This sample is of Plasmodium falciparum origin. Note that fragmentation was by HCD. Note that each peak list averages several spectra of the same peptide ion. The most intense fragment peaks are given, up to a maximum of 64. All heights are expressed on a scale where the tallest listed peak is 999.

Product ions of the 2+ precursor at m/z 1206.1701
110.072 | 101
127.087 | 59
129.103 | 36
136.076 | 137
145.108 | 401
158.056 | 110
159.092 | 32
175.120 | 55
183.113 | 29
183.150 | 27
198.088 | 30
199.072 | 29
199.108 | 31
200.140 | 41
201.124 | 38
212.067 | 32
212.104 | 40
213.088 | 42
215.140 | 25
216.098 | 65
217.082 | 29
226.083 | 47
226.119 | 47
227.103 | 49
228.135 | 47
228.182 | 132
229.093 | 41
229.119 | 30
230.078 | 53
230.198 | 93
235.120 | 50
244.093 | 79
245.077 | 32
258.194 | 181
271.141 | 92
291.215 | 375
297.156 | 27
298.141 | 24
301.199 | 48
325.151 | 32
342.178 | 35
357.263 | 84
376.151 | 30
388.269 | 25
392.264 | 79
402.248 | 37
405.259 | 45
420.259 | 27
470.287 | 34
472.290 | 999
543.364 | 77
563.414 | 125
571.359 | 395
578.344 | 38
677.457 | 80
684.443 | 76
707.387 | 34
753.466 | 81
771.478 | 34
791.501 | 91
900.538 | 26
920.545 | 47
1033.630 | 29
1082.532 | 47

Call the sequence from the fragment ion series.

The uncharged mass of the precursor at m/z 1206.1701 (2+) is 2410.326 Da.

The y-ion series, read from the C-terminus, with a start of 19.018 (water plus a proton):
y1 291.215: +272.197 = K(+144.10)
y2 563.414: +272.199 = K(+144.10)
y3 677.457: +114.043 = N
y4 791.501: +114.044 = N
y5 920.545: +129.044 = E
y6 1033.630: +113.085 = L/I
Subtract the last y ion from the whole peptide (MH+): 1377.70 = unidentified residues

Starting from a proton (1.007), the b series reads from the N-terminus:
b1 258.194: +257.187 = L/I with the terminal +144.10
b2 357.263: +99.069 = V
b3 472.290: +115.027 = D
b4 571.359: +99.069 = V
b5 684.443: +113.084 = L/I
b6 771.478: +87.035 = S

Joining the ladders at b 771.478 and y 1033.630: 607.23 = unidentified residues

Result: (itraq4)-LVDVLS[gap 607.23]LENNK(itraq4)K(itraq4), incomplete where a mass is shown. Mass does not tell L from I, so L stands for either.

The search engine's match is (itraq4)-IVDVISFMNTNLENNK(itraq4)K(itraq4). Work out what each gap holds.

The gap of 607.23 is FMNTN, calculated 607.242.
Its calculated mass is 2410.326 Da, and the precursor gives 2410.326.

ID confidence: near certain
Matched peaks: b3 at 472.29; tag ion at 145.11; b4 at 571.36; y1 at 291.22; b1 at 258.19; y2 at 563.41; a1 at 230.20; y4 at 791.50; b2 at 357.26; b6-H2O at 753.47; y3 at 677.46; EN internal at 244.09; a4 at 543.36; b5 at 684.44; NT internal at 216.10; NL internal at 228.14; EN-H2O internal at 226.08; y5 at 920.55; NL-CO internal at 200.14; NN internal at 229.09; IS internal at 201.12; b6 at 771.48; NT-H2O internal at 198.09; IS-H2O internal at 183.11; y6 at 1033.63; b7-H2O at 900.54